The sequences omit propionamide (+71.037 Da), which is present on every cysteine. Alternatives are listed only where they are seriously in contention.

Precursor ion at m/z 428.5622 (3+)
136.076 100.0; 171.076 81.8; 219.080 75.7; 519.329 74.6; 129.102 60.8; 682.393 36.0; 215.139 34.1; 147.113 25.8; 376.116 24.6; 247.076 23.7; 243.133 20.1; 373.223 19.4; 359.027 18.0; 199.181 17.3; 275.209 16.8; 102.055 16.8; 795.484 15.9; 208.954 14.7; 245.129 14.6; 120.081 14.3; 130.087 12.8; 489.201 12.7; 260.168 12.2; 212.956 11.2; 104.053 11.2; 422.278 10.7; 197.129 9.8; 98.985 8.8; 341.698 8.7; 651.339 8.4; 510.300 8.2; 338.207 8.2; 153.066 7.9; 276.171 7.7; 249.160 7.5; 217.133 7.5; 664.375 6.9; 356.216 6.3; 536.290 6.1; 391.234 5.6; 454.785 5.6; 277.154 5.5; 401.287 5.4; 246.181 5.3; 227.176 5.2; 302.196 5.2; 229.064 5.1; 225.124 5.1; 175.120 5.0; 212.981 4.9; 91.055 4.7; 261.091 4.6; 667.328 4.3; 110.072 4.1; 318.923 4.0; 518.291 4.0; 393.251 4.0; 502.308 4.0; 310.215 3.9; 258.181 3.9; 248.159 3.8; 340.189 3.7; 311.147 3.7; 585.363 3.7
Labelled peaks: 136.076 = immonium Y, 219.080 = a2, 519.329 = y4, 129.102 = y1-18, 682.393 = y5, 215.139 = int. EL-28, 147.113 = y1, 376.116 = b3, 247.076 = b2, 243.133 = int. EL, 373.223 = int. PFK, 199.181 = int. LI-28, 275.209 = y2, 102.055 = immonium E, 795.484 = y6, 245.129 = int. PF, 120.081 = immonium F, 130.087 = y1-17, 489.201 = b4, 260.168 = y4^2, 104.053 = immonium M, 422.278 = y3, 341.698 = y5^2, 510.300 = y8-18^2, 338.207 = int. ELI-18, 276.171 = int. FK, 249.160 = int. IY-28, 217.133 = int. PF-28, 356.216 = int. ELI, 536.290 = int. YPFK, 454.785 = y7^2, 277.154 = int. IY, 227.176 = int. LI, 229.064 = b2-18, 225.124 = int. EL-18, 261.091 = int. ME, 502.308 = y4-17, 258.181 = y2-17
ID: DMELIYPFKK, 0.99
Theoretical neutral mass: 1282.6631 Da | Explained intensity: 76% | Bond coverage: 8 of 9 | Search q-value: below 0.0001 | Source protein: Epoxide hydrolase 1 (EPHX1, A0A3Q1M9R4) | Location: 337-346 | Organism: Bos taurus | Observed mass: 1282.665 Da | Residues whose order the peaks leave open: D1-M2

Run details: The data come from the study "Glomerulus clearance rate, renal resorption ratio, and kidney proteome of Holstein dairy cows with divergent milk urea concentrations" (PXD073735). This one is from Bos taurus. Conditions of this sample: strain: German Holstein; material: kidney cortex and medulla; medium: total mixed ration, 15% crude protein. For digestion, trypsin was used. Note that the instrument was Q Exactive HF.